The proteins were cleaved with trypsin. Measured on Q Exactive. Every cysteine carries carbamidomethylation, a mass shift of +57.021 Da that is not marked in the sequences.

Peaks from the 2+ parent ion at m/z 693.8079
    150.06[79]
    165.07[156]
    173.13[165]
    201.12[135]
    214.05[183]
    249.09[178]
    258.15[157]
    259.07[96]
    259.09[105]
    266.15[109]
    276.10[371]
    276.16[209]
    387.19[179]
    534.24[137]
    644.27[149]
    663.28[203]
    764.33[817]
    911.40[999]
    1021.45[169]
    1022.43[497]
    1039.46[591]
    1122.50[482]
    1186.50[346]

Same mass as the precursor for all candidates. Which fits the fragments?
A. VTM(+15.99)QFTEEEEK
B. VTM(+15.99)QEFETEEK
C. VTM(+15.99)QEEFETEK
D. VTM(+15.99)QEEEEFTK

Answer: A, VTM(+15.99)QFTEEEEK. How many b and y ions does each candidate match? 9 for A, 6 for B, 6 for C and 5 for D.

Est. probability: 99%
What each peak is:
y2 276.16
y4 534.24
y5 663.28
y6 764.33
y7 911.40
y8 1039.46
y9 1186.50
y10++ 644.27
b2 201.12
y2-H2O 258.15
y3-H2O 387.19
y8-H2O 1021.45
y8-NH3 1022.43
y9-CH4SO 1122.50
a2 173.13
TM(+15.99) internal 249.09
EE internal 259.09
M(+15.99)Q internal 276.10